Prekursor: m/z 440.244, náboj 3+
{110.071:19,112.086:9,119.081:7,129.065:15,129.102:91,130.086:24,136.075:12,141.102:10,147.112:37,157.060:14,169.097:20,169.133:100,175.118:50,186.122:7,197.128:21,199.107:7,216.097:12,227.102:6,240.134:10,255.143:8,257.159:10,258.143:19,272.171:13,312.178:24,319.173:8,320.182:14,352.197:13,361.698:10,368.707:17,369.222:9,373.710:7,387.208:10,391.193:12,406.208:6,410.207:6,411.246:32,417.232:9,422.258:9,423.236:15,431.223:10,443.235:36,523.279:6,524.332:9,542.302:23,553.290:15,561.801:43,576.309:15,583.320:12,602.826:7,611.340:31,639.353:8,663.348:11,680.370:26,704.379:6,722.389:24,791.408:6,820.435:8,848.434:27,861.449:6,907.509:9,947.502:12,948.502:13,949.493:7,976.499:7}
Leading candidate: PVSQARPPPNQK
Assignment confidence: high, 99%
Not ruled out: nothing close
Mods: none
Calculated mass: 1317.7153 Da
Bonds covered: 7 of 11
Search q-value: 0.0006
Protein: Parafibromin (CDC73, Q6P1J9)
Measured neutral mass: 1317.710 Da
Residues whose order the peaks leave open: S3-Q4, A5-R6, P9-Q11
Ions assigned:
| m/z | ion |
|---|---|
| 112.086 | immonium R-17 |
| 129.102 | y1-18 |
| 130.086 | y1-17 |
| 147.112 | y1 |
| 169.133 | a2 |
| 197.128 | b2 |
| 257.159 | y2-18 |
| 258.143 | y2-17 |
| 320.182 | b6^2+ |
| 368.707 | b7^2+ |
| 406.208 | int(PPPN) |
| 417.232 | b8^2+ |
| 443.235 | int(SQAR) |
| 553.290 | y10-17^2+ |
| 561.801 | y10^2+ |
| 583.320 | y5 |
| 602.826 | y11-17^2+ |
| 611.340 | y11^2+ |
| 639.353 | b6 |
| 663.348 | y6-17 |
| 680.370 | y6 |
| 907.509 | y8 |

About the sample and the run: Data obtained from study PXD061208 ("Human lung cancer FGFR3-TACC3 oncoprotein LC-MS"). The sample was taken from Homo sapiens. Recorded for this sample: strain: A549; material: cell lysate immunoprecipitate; genotype: FGFR3 overexpression; extract: anti-FLAG immunoprecipitation. Protein cleavage by trypsin. The mass spectrometer used was Orbitrap Exploris 480, with HCD as the fragmentation method.